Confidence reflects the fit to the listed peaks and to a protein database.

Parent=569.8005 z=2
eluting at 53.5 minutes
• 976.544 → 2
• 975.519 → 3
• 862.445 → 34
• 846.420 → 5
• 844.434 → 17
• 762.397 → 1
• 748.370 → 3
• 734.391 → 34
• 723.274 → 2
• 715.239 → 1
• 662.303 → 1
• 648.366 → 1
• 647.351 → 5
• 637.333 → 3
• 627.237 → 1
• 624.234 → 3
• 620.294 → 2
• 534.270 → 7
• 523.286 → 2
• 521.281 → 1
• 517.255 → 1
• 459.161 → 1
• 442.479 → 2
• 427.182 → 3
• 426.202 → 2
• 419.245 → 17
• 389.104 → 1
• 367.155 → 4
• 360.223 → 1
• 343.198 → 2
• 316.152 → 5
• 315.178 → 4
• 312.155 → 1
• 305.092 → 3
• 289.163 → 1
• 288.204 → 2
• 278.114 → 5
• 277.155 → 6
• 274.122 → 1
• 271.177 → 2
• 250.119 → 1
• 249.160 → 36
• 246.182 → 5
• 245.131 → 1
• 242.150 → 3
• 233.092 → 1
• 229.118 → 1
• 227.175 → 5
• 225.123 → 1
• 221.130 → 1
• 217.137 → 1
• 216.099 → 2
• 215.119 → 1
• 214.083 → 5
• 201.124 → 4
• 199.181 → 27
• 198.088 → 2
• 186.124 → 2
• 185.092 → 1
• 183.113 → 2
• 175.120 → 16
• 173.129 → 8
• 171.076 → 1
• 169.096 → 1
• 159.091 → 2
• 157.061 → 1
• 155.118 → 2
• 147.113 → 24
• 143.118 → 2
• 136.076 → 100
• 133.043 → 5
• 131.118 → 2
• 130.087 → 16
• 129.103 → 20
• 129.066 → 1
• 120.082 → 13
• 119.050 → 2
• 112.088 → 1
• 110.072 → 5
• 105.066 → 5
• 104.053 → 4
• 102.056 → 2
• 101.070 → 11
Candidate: YLQSLDMLR
Estimated confidence: confident
Mods: none; Molecular formula: C50H83N13O15S; Theoretical neutral mass: 1137.5852 Da; Precursor mass error: +1.1 ppm; Share of listed intensity explained: 60%; Backbone bonds with an ion: 8 of 8; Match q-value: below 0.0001
Fragment matches:
ion	m/z
immonium Q	101.070
immonium M	104.053
immonium R-NH3	112.088
immonium Y	136.076
SL-CO internal	173.129
y1	175.120
SL-H2O internal	183.113
QS-H2O internal	198.088
SL internal	201.124
QS internal	216.099
ML-CO internal	217.137
LD internal	229.118
LQ internal	242.150
ML internal	245.131
a2	249.160
y2-NH3	271.177
b2	277.155
y2	288.204
y5-H2O++	315.178
SLD internal	316.152
y3	419.245
y4	534.270
y5	647.351
y6	734.391
y7-H2O	844.434
y7	862.445
y8	975.519

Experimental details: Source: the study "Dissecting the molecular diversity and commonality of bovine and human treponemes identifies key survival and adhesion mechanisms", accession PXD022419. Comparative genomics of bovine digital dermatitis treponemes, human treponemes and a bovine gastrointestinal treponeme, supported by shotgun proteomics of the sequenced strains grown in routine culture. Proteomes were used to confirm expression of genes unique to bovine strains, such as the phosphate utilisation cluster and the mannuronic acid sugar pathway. The sample: material: cell pellet. Digest: trypsin. Instrument: Q Exactive.